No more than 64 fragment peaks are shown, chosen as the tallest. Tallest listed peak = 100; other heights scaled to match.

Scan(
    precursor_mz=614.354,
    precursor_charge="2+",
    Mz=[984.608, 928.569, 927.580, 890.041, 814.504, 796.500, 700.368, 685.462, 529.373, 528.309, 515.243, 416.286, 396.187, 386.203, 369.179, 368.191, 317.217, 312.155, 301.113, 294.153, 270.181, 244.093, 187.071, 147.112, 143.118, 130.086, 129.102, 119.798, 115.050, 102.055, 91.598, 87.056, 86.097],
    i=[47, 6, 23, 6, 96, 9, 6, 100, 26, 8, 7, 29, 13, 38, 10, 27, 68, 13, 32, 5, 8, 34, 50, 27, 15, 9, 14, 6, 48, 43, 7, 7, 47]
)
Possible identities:
1) GGEGLEGVLVGLK - 0.90
PTMs: none
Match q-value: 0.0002
Protein: Enoyl reductase (ER) domain-containing protein (BJF96_g8465, A0A2J8CT75)
Protein positions: 325-337
Observed mass: 1226.693 Da
Order taken from the database: G7-V8, G11-L12
Marked peaks:
m/z 86.10: imm L/I
m/z 87.06: a2
m/z 102.06: imm E
m/z 115.05: b2
m/z 129.10: y1-H2O
m/z 130.09: y1-NH3
m/z 147.11: y1
m/z 187.07: internal GE
m/z 244.09: b3
m/z 270.18: internal GVL
m/z 301.11: b4
m/z 317.22: y3
m/z 396.19: b5-H2O
m/z 416.29: y4
m/z 529.37: y5
m/z 685.46: y7
m/z 796.50: y8-H2O
m/z 814.50: y8
m/z 927.58: y9
m/z 984.61: y10

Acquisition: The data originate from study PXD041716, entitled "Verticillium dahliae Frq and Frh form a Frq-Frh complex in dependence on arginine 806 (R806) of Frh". The material is from Verticillium dahliae JR2. Experimental condition: strain: JR2; material: mycelium; medium: simulated xylem medium; time: 2 days; extract: GFP pull-down eluate. Digestion of the proteins employed trypsin. Mass spectrometer: Q Exactive HF. Fragments with a clear isotope pattern were recalculated as singly charged ions.